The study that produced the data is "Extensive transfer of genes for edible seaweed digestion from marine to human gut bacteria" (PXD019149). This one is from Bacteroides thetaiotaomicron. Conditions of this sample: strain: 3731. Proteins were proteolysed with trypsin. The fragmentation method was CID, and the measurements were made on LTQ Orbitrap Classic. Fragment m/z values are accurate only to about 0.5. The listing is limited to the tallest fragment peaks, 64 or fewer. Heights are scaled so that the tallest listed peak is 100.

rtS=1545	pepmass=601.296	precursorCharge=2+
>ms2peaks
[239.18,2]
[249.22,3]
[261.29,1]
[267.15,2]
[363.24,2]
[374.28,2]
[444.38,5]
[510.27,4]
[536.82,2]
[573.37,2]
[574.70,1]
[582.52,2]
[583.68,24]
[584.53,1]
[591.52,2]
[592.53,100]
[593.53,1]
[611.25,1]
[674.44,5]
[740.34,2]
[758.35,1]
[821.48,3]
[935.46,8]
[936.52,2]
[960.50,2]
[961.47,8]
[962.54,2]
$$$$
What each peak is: 239.18 [a2], 249.22 [b2-H2O], 267.15 [b2], 444.38 [y4], 510.27 [b4-H2O], 573.37 [y5], 592.53 [p-H2O 2+], 611.25 [b5-H2O], 674.44 [y6], 740.34 [b6-H2O], 758.35 [b6], 821.48 [y7], 935.46 [y8]
Assignment: EHNFTEPVTK
Match confidence: 99%
Also possible: none close
Modified residues: none
Chemical formula: C53H80N14O18
Calculated monoisotopic mass: 1200.5775 Da
Explained intensity: 73%
Bonds covered: 5 of 9
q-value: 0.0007
Observed mass: 1200.577 Da
Order not fixed by the main ion series: E1-H2, P7-K10